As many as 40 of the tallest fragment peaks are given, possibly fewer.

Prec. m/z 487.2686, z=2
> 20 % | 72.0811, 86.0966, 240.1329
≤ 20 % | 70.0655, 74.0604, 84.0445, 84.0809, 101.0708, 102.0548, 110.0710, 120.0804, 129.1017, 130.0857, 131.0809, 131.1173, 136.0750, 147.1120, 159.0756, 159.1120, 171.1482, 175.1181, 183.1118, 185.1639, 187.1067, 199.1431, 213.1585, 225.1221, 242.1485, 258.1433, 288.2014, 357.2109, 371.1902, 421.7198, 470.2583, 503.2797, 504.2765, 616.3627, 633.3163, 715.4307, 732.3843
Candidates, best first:
1. IQVESELR, 95%
PTMs: none
Molecular formula: C41H72N12O15
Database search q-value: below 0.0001
Taxon: Sparus aurata
Measured neutral mass: 972.523 Da
Labelled peaks: 72.08 is imm. V | 84.04 is imm. E-H2O | 86.10 is imm. L/I | 101.07 is imm. Q | 102.05 is imm. E | 175.12 is y1 | 225.12 is b2-NH3 | 242.15 is b2 | 288.20 is y2 | 421.72 is y7-H2O++ | 470.26 is b4 | 504.28 is y4 | 633.32 is y5 | 732.38 is y6

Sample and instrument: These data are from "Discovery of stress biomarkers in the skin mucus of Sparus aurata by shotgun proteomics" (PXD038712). Organism: Sparus aurata. Recorded for this sample: material: skin mucus; treatment: hypoxia. The sample was digested using trypsin. Instrument for these spectra: Q Exactive.